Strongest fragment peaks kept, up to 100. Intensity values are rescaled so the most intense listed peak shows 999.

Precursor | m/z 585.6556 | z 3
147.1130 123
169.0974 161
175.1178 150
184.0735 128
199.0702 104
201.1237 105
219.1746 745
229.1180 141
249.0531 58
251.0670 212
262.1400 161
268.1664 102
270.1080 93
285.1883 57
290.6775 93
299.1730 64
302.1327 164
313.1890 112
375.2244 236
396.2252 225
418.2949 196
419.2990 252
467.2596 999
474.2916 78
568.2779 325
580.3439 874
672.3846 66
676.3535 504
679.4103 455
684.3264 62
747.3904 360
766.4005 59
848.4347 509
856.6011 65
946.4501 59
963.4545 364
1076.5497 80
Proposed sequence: PAVQAIVLDTASDVLDK
Estimated confidence: 0.99
Other possibilities: none in contention
Calculated mass: 1753.9462 Da
Explained intensity: 68%
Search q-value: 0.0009
From protein: Talin-1 (TLN1, Q9Y490)
Species: Homo sapiens
Peptide ends: one end was not made by the enzyme
Stretches of unproven order: P1-A2, S12-D13
Assigned peaks:
147.1130 → y1
169.0974 → b2
201.1237 → internal LD-CO
229.1180 → internal LD
262.1400 → y2
268.1664 → b3
299.1730 → internal AVQ
302.1327 → internal SDV
313.1890 → internal QAI
375.2244 → y3
396.2252 → b4
467.2596 → b5
474.2916 → y4
580.3439 → b6
676.3535 → y6
679.4103 → b7
747.3904 → y7
848.4347 → y8
963.4545 → y9
1076.5497 → y10

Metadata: Sample source (organism): Homo sapiens. Enzyme used for proteolysis: trypsin.